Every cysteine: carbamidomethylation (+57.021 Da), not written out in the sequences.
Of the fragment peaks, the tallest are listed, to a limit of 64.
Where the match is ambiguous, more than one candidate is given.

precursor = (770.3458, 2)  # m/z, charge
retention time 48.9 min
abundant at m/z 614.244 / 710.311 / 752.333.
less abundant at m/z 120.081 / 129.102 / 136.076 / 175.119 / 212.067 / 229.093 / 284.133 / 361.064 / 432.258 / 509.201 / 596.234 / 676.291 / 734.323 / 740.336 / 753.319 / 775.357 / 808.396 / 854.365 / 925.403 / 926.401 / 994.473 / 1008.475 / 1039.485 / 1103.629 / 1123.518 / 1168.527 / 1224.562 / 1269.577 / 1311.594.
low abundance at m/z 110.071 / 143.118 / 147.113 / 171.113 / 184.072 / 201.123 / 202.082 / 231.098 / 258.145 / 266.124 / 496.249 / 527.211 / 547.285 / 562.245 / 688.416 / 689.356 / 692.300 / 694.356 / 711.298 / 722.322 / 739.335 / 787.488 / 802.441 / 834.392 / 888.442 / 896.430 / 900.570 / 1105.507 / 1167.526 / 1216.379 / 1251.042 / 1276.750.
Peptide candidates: {"NNSTEWNFDTVGR": "99%"}
Modifications: none | Mass error: +1.3 ppm | Cleavages seen: 9 of 12 | Protein match: non-specific serine/threonine protein kinase (G4LW63) | Location: 346-358 | Stretches of unproven order: T10-G12
Labelled peaks: 120.08 = Imm-F, 175.12 = y1, 212.07 = b2-NH3, 229.09 = b2, 258.15 = internal TVG, 432.26 = y4, 547.29 = y5, 694.36 = y6, 808.40 = y7, 994.47 = y8, 1105.51 = y9-H2O, 1123.52 = y9, 1224.56 = y10, 1311.59 = y11
Probable second peptide in the scan: LGVTEIADNESFSR (2+), giving 171.11 = b2, 496.25 = y4, 739.34 = y6, 854.37 = y7, 925.40 = y8, 1167.53 = y10

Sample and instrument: The analysed material came from Schistosoma mansoni. Recorded for this sample: material: esophageal fragment; time: adult, 45 days after mouse infection. The sample was digested using trypsin.